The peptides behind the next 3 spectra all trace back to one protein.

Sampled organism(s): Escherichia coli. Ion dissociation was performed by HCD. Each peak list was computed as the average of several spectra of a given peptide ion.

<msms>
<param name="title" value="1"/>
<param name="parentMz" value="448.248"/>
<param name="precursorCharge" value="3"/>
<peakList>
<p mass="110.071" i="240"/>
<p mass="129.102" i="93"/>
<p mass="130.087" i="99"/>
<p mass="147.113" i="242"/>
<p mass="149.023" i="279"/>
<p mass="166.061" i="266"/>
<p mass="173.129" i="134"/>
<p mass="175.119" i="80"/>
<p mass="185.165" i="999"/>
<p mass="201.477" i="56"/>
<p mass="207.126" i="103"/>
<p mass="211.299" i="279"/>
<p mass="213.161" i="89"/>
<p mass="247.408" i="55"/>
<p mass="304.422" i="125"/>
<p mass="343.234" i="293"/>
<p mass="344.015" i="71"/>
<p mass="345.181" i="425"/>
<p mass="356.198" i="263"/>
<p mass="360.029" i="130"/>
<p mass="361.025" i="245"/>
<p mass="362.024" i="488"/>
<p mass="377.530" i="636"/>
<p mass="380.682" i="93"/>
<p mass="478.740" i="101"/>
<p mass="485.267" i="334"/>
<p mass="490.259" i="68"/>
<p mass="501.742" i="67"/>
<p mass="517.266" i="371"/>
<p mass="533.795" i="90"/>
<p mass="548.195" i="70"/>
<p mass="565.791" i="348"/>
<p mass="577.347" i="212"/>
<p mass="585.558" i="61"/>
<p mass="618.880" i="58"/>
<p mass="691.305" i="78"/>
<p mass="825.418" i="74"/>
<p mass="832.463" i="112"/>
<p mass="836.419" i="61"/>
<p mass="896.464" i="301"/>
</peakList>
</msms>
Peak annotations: 147.11 (y(1) +K) | 343.23 (y(3) +PV) | 577.35 (y(5) +PH) | 825.42 (y(7) +TM[+15.9949]) | 896.46 (y(8) +A) | 517.27 (y(9)^2+ +H) | 345.18 (y(9)^3+) | 565.79 (y(10)^2+ +P) | 377.53 (y(10)^3+) | 213.16 (b(2) +LV) | 129.10 (y(1)-H2O) | 130.09 (y(1)-NH3) | 832.46 (y(8)-CH4SO) | 485.27 (y(9)-CH4SO^2+) | 533.80 (y(10)-CH4SO^2+) | 185.17 (a(2)) | 110.07 (Imm-H)
Peptide matches:
1. LVPHATM[+15.9949]PHPVK (almost certain, 99%)

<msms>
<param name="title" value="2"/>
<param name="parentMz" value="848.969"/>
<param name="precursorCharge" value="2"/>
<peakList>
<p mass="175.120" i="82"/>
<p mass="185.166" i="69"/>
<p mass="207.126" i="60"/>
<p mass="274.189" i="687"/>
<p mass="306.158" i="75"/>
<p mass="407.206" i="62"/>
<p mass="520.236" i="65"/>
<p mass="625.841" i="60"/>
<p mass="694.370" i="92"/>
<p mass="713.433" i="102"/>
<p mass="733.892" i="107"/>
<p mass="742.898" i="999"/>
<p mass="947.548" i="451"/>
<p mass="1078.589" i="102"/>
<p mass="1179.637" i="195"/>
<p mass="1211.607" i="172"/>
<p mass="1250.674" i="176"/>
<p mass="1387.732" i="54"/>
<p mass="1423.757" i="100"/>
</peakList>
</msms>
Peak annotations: 175.12 (y(1) +R) | 274.19 (y(2) +V) | 713.43 (y(6)) | 947.55 (y(8) +PH) | 1078.59 (y(9) +M) | 1179.64 (y(10) +T) | 1250.67 (y(11) +A) | 625.84 (y(11)^2+) | 1387.73 (y(12) +H) | 694.37 (y(12)^2+) | 742.90 (y(13)^2+ +P) | 1423.76 (b(13)) | 733.89 (y(13)-H2O^2+) | 185.17 (a(2)) | 306.16 (int. PHA) | 407.21 (int. PHAT)
Peptide matches:
1. LVPHATMPHPVKDVR (almost certain, 99%)

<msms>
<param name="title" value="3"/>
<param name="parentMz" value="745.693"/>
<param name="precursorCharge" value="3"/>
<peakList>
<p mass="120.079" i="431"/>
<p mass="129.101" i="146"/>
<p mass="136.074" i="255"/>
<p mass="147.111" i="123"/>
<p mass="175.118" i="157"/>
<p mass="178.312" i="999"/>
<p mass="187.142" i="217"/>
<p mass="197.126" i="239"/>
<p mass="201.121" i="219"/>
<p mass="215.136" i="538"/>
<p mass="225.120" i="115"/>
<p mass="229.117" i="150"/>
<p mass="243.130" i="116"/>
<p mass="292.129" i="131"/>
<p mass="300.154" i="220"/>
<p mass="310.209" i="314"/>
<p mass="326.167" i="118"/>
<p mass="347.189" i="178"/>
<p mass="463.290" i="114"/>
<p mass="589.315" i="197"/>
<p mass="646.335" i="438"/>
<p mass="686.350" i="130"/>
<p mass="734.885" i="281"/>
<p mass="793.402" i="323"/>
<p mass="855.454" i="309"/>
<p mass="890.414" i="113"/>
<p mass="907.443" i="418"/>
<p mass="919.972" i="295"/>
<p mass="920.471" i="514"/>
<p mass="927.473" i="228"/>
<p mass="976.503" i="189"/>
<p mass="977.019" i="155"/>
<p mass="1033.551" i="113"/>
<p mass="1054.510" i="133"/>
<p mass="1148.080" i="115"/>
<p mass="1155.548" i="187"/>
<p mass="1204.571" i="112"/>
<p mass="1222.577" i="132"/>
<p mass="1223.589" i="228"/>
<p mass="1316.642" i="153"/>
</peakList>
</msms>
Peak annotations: 147.11 (y(1) +K) | 347.19 (y(3) +AE) | 589.32 (y(5) +EL) | 646.34 (y(6) +G) | 793.40 (y(7) +F) | 907.44 (y(8) +N) | 1054.51 (y(9) +F) | 1155.55 (y(10) +T) | 215.14 (b(2) +LT) | 129.10 (y(1)-H2O) | 890.41 (y(8)-NH3) | 197.13 (b(2)-H2O) | 310.21 (b(3)-H2O) | 187.14 (a(2)) | 225.12 (int. EL-H2O) | 243.13 (int. EL) | 292.13 (int. YQ) | 300.15 (int. GEL) | 120.08 (Imm-F) | 136.07 (Imm-Y)
Peptide matches:
1. LTIYQQDAM[+15.9949]TFNFGELAEK (almost certain, 99%)

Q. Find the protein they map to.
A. Ribosomal RNA small subunit methyltransferase A (rsmA, P06992).

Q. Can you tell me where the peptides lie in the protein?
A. LTIYQQDAMTFNFGELAEK (85-103), LVPHATMPHPVK (194-205), LVPHATMPHPVKDVR (194-208).

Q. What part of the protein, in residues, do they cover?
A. 12% of the sequence (34 out of 273 residues).